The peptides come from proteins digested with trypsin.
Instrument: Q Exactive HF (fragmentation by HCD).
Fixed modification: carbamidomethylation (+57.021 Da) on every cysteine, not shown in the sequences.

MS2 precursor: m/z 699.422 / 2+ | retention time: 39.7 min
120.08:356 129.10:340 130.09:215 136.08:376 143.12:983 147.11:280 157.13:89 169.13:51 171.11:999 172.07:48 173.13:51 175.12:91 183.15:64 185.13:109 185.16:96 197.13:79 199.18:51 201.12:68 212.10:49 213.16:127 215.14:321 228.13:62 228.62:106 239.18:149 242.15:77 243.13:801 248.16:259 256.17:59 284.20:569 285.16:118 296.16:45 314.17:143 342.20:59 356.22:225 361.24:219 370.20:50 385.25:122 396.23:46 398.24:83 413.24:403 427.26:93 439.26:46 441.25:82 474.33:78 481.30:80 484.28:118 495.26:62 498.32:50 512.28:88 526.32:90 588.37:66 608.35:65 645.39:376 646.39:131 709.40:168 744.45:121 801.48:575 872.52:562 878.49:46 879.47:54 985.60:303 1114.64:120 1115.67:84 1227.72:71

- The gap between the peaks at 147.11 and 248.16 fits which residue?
  They sit 101.05 apart, and that matches threonine (T) (residue mass 101.05).

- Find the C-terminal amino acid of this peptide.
  Lysine (K)

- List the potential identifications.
  AVLELAGVGNILTK
Posterior probability: 0.99

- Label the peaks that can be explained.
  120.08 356 unassigned
129.10 340 y1-H2O
130.09 215 y1-NH3
136.08 376 unassigned
143.12 983 a2
147.11 280 y1
157.13 89 int(LA-CO)
169.13 51 unassigned
171.11 999 b2
172.07 48 int(GN)
173.13 51 unassigned
175.12 91 unassigned
183.15 64 unassigned
185.13 109 int(LA)
185.16 96 int(VL-CO)
197.13 79 int(LT-H2O)
199.18 51 unassigned
201.12 68 unassigned
212.10 49 unassigned
213.16 127 int(VL)
215.14 321 int(LT)
228.13 62 int(NI)
228.62 106 unassigned
239.18 149 unassigned
242.15 77 int(LAG)
243.13 801 int(LE)
248.16 259 y2
256.17 59 unassigned
284.20 569 b3
285.16 118 int(GNI)
296.16 45 int(ELA-H2O)
314.17 143 int(ELA)
342.20 59 int(VLE)
356.22 225 int(LEL)
361.24 219 y3
370.20 50 unassigned
385.25 122 unassigned
396.23 46 unassigned
398.24 83 int(GNIL)
413.24 403 b4
427.26 93 unassigned
439.26 46 unassigned
441.25 82 unassigned
474.33 78 y4
481.30 80 unassigned
484.28 118 unassigned
495.26 62 unassigned
498.32 50 unassigned
512.28 88 unassigned
526.32 90 b5
588.37 66 y5
608.35 65 unassigned
645.39 376 y6
646.39 131 unassigned
709.40 168 unassigned
744.45 121 y7
801.48 575 y8
872.52 562 y9
878.49 46 unassigned
879.47 54 unassigned
985.60 303 y10
1114.64 120 y11
1115.67 84 unassigned
1227.72 71 y12